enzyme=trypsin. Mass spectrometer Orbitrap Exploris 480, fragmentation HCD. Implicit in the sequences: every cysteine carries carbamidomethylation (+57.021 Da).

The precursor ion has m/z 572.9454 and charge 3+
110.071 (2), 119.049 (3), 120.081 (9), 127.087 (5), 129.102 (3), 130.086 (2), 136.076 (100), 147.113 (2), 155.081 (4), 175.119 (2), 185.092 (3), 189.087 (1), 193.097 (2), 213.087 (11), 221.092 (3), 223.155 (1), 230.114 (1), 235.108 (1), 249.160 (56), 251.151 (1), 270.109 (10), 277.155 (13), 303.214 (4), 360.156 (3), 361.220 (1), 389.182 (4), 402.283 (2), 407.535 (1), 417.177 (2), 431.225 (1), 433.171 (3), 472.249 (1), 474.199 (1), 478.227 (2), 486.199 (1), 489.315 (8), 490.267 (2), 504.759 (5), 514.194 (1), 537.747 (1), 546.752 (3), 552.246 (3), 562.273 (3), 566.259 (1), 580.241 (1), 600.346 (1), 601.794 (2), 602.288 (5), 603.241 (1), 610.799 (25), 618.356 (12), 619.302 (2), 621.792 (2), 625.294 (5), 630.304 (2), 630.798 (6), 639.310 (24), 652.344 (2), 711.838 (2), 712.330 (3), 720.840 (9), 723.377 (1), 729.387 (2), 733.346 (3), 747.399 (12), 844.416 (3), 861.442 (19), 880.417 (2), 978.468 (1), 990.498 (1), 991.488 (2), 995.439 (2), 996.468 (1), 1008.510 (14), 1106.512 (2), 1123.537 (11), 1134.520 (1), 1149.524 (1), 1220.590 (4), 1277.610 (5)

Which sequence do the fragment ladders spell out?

The neutral mass calculated from the precursor m/z 572.9454 and charge 3+ is 1715.814 Da.

y series, reading in from the C-terminus, initial value water plus a proton (19.018):
y1 147.113: +128.095 = K
y2 303.214: +156.101 = R
y3 402.283: +99.069 = V
y4 489.315: +87.032 = S
y5 618.356: +129.041 = E
y6 747.399: +129.043 = E
y7 861.442: +114.043 = N
y8 1008.510: +147.068 = F
y9 1123.537: +115.027 = D
y10 1220.590: +97.053 = P
y11 1277.610: +57.020 = G
From the last y ion to the whole peptide (MH+): 439.21 = an unresolved gap

These singly charged ions give only part of the sequence: <439.21>GPDFNEESVRK.

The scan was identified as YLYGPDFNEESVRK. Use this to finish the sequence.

Gap 439.21 -> YLY (439.211)
Peptide mass: 1715.816 Da (calculated).

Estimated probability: 0.99
Labelled peaks: 147.113 y1; 303.214 y2; 402.283 y3; 489.315 y4; 618.356 y5; 747.399 y6; 861.442 y7; 431.225 y7²⁺; 1008.510 y8; 504.759 y8²⁺; 1123.537 y9; 562.273 y9²⁺; 1220.590 y10; 610.799 y10²⁺; 1277.610 y11; 639.310 y11²⁺; 720.840 y12²⁺; 277.155 b2; 129.102 y1-H2O; 130.086 y1-NH3; 600.346 y5-H2O; 729.387 y6-H2O; 844.416 y7-NH3; 990.498 y8-H2O; 991.488 y8-NH3; 1106.512 y9-NH3; 601.794 y10-H2O²⁺; 602.288 y10-NH3²⁺; 630.304 y11-H2O²⁺; 630.798 y11-NH3²⁺; 711.838 y12-H2O²⁺; 712.330 y12-NH3²⁺; 249.160 a2; 127.087 int GP-CO; 155.081 int GP; 185.092 int PD-CO; 193.097 int YG-CO; 213.087 int PD; 221.092 int YG; 270.109 int GPD; 360.156 int PDF; 417.177 int GPDF; 433.171 int YGPD; 472.249 int ESVR; 474.199 int PDFN; 603.241 int PDFNE; 120.081 Imm-F; 136.076 Imm-Y